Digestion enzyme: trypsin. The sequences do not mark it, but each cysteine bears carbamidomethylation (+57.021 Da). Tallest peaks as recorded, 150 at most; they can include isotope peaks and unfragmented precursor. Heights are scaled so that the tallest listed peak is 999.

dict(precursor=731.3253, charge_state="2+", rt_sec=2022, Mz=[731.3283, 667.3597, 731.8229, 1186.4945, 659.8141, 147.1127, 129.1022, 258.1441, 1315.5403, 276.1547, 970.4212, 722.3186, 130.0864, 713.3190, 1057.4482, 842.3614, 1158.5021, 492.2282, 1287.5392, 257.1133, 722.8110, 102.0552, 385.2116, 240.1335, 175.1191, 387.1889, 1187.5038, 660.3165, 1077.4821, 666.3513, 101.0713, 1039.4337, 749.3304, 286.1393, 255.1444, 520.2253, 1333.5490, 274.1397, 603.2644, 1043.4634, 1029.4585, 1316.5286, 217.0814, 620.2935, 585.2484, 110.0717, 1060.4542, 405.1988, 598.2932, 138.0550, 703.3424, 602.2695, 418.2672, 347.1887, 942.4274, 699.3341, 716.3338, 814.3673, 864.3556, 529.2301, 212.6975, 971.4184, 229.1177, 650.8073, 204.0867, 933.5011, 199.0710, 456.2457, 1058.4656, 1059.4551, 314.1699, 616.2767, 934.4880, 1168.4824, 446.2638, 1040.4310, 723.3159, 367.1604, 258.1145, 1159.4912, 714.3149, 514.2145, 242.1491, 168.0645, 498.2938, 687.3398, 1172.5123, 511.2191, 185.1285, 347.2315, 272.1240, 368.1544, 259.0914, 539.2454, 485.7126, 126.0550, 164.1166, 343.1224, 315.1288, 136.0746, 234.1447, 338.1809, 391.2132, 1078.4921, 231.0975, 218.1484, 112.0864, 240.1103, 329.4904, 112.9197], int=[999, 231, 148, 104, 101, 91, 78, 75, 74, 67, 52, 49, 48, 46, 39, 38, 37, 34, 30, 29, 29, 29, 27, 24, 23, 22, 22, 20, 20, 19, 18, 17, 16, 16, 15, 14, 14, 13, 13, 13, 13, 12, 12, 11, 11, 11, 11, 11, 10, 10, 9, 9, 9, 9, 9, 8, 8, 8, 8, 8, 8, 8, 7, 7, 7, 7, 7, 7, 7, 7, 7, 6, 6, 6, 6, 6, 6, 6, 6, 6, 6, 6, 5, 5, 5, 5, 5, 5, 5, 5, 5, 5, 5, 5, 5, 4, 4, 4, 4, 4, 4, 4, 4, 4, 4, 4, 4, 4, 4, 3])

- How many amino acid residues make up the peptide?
  Length: 12 residues.

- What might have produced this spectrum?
  1. (+27.99)-DLQGRDEQSEEK	90%

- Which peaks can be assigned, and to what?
  prec²⁺ 731.3283, b10 1186.4945, y11²⁺ 659.8141, y1 147.1127, y1-H2O 129.1022, y2-H2O 258.1441, b11 1315.5403, y2 276.1547, b8 970.4212, prec-H2O²⁺ 722.3186, y1-NH3 130.0864, b6 713.3190, b9 1057.4482, b7 842.3614, a10 1158.5021, y4 492.2282, a11 1287.5392, b2 257.1133, prec-NH3²⁺ 722.8110, imm(E) 102.0552, y3-H2O 387.1889, b10 M+1 1187.5038, y11²⁺ M+1 660.3165, y9 1077.4821, imm(Q) 101.0713, b9-H2O 1039.4337, y6 749.3304, b9-H2O²⁺ 520.2253, a9 1029.4585, SE internal 217.0814, y5 620.2935, y9-NH3 1060.4542, y3 405.1988, b5 598.2932, a8 942.4274, a7 814.3673, y7 864.3556, b9²⁺ 529.2301, b8 M+1 971.4184, a2 229.1177, y11-H2O²⁺ 650.8073, SE-H2O internal 199.0710, b10-H2O 1168.4824, b9-H2O M+1 1040.4310, prec-NH3²⁺ M+1 723.3159, b3-H2O 367.1604, b2 M+1 258.1145, LQ internal 242.1491, EE internal 259.0914, y9²⁺ 539.2454, b8²⁺ 485.7126, y9 M+1 1078.4921, EE-CO internal 231.0975, imm(R-NH3) 112.0864

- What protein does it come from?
  Myosin-9 (Myh9, Q8VDD5), residues 1572 to 1583.

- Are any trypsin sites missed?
  After R5; 1 in total.

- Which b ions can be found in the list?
  b2, b5, b6, b7, b8, b9, b10 and b11.